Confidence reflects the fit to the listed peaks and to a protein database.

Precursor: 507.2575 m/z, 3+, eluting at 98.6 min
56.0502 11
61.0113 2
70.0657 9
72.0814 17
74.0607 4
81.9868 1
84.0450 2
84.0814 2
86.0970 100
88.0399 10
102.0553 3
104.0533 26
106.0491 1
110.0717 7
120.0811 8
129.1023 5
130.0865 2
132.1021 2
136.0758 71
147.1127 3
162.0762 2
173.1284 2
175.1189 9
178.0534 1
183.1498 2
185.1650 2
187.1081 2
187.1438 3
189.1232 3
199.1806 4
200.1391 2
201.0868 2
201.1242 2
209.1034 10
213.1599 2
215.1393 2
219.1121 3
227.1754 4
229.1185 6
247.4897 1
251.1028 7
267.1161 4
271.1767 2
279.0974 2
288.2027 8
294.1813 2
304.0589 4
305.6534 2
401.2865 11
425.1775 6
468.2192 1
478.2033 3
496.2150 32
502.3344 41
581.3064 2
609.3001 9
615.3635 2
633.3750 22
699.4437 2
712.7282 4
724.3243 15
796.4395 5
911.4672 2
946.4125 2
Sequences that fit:
* HATDALDYMTLLR	0.99
Modifications: none | Calculated mass: 1518.7501 Da | Mass error: +0.4 ppm | Matched intensity: 80% | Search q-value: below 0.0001 | Protein match: Squalene synthase (CNAG_07510, J9VH51) | Position in protein: 286-298 | Organism: Cryptococcus neoformans
Assigned peaks: 175.1189 (y1); 288.2027 (y2); 401.2865 (y3); 502.3344 (y4); 633.3750 (y5); 796.4395 (y6); 911.4672 (y7); 209.1034 (b2); 425.1775 (b4); 496.2150 (b5); 609.3001 (b6); 724.3243 (b7); 271.1767 (y2-NH3); 615.3635 (y5-H2O); 478.2033 (b5-H2O); 468.2192 (a5); 581.3064 (a6); 187.1438 (int. TL-CO); 199.1806 (int. LL-CO); 201.1242 (int. LD-CO); 215.1393 (int. TL); 227.1754 (int. LL); 229.1185 (int. LD); 251.1028 (int. DY-CO); 279.0974 (int. DY); 74.0607 (T immonium); 86.0970 (L/I immonium); 88.0399 (D immonium); 104.0533 (M immonium); 110.0717 (H immonium); 136.0758 (Y immonium)

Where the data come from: Source species: Cryptococcus neoformans VNI. Experimental condition: strain: clinical isolate 2807 (VNI); material: cytoplasmic protein extract of yeast cells; medium: minimal medium. Digestion: trypsin. The measurements were made on Q Exactive HF.